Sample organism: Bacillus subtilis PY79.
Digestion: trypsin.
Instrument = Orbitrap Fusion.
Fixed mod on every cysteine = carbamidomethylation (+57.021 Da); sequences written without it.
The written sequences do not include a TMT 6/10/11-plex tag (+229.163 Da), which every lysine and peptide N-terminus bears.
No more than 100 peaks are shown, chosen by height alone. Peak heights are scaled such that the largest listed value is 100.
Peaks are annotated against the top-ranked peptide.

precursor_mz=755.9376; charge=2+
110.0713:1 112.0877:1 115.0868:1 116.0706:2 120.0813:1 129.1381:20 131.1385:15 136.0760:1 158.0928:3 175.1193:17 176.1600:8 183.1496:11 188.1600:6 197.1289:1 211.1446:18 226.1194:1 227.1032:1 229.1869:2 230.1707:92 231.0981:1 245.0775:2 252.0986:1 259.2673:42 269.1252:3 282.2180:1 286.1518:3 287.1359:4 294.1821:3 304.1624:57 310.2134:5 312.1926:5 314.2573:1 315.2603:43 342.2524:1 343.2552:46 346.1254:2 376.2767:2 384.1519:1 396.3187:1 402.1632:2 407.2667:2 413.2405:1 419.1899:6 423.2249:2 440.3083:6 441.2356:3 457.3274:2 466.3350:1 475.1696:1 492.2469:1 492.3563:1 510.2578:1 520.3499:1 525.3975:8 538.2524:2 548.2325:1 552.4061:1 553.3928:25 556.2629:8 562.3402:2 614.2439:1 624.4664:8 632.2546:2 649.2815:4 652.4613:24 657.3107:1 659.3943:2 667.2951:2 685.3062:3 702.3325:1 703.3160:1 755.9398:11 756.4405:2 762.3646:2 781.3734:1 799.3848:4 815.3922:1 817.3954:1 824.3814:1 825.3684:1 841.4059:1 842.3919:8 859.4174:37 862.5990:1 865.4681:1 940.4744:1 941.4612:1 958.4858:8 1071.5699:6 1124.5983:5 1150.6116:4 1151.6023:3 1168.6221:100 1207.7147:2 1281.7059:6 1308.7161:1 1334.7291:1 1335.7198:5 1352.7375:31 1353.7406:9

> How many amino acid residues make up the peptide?
11 residues in total.

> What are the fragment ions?
1168.6221 [y10], 230.1707 [whole tag], 304.1624 [y2], 343.2552 [b1], 315.2603 [a1], 859.4174 [y7], 553.3928 [b3], 652.4613 [b4], 129.1381 [tag reporter], 211.1446 [int PL], 175.1193 [y1], 131.1385 [tag reporter], 183.1496 [int PL-CO], 755.9398 [parent++], 556.2629 [int PLTED], 624.4664 [a4], 842.3919 [y7-NH3], 958.4858 [y8], 525.3975 [a3], 419.1899 [y3], 1071.5699 [y9], 440.3083 [b2], 310.2134 [int PLV], 312.1926 [int PLT], 287.1359 [y2-NH3], 649.2815 [y5], 1150.6116 [y10-H2O], 294.1821 [int PLT-H2O], 286.1518 [y2-H2O], 685.3062 [int PLTEDE], 441.2356 [int PLTE], 158.0928 [y1-NH3], 346.1254 [int TED], 402.1632 [y3-NH3], 756.4405 [parent++ isotope], 762.3646 [y6], 245.0775 [int ED], 632.2546 [y5-NH3], 1207.7147 [b9], 407.2667 [int PLVP], 841.4059 [y7-H2O], 112.0877 [immonium R-NH3], 862.5990 [b6], 231.0981 [int TE], 548.2325 [y4], 941.4612 [y8-NH3], 197.1289 [int VP], 475.1696 [int TEDE], 520.3499 [int PLVPL], 940.4744 [y8-H2O]

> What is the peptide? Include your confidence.
  LPLVPLTEDER | very strong, 99%

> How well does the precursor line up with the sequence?
Calculation gives m/z 755.9376, hence an error of +0.1 ppm.

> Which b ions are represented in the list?
b1, b2, b3, b4, b6 and b9.